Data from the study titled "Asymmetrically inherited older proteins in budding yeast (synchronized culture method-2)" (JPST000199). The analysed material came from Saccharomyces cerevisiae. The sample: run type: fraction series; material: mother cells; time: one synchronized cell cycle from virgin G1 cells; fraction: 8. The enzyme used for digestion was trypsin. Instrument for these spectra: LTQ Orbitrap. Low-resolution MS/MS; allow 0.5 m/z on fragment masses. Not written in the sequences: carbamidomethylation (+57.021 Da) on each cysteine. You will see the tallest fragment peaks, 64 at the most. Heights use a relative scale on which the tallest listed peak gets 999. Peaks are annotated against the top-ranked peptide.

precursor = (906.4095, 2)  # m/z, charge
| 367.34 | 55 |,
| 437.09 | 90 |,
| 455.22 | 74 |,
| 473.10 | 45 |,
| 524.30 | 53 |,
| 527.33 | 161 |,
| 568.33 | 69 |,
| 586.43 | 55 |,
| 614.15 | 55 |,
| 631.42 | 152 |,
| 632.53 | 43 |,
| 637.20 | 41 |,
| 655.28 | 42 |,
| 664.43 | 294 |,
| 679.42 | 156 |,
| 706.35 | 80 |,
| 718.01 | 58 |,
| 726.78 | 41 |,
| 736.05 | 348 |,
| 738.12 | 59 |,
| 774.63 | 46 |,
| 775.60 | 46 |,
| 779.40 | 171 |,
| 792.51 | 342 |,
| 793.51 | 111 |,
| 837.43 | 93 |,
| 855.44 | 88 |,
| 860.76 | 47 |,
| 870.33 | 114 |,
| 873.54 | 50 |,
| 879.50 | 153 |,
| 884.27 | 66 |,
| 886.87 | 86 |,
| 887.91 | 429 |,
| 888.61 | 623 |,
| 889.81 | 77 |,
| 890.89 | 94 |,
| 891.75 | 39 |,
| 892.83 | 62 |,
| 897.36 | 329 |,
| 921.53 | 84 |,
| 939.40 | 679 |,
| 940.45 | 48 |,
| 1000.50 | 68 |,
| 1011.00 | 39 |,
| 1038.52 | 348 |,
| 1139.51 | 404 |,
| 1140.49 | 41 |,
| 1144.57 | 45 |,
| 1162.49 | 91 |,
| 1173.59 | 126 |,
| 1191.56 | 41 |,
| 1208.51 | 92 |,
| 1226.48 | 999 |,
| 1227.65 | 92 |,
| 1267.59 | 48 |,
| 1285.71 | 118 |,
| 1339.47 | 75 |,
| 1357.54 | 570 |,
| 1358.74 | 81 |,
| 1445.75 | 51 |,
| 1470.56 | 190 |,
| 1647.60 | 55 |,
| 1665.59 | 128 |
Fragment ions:
y3 +GYK: 367.34
y4 +C: 527.33
y5 +H: 664.43
y6 +D: 779.40
y7 +C: 939.40
y8 +V: 1038.52
y9 +T: 1139.51
y10 +S: 1226.48
y10^2: 614.15
y11 +M: 1357.54
y11^2: 679.42
y12 +I: 1470.56
y12^2: 736.05
y13^2 +I: 792.51
b4: 455.22
b5 +M: 586.43
b7 +ST: 774.63
b8 +V: 873.54
b11 +CDH: 1285.71
b12 +C: 1445.75
b14 +GY: 1665.59
y7-H2O: 921.53
y10-H2O: 1208.51
y11-H2O: 1339.47
b5-H2O: 568.33
b6-H2O: 655.28
b8-H2O: 855.44
b11-H2O: 1267.59
b14-H2O: 1647.60
p-H2O^2: 897.36
y7 M+1: 940.45
y9 M+1: 1140.49
y10 M+1: 1227.65
Proposed peptide: EVIIMSTVCDHCGYK
Confidence in the match: secure, 99%
Formula: C76H122N20O25S3
Theoretical neutral mass: 1810.8052 Da
Share of listed intensity explained: 67%
Bonds covered: 12 of 14
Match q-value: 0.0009
From protein: Zinc finger chaperone ZPR1 (ZPR1, P53303)
Taxon: Saccharomyces cerevisiae
Order not fixed by the main ion series: E1-V2, G13-Y14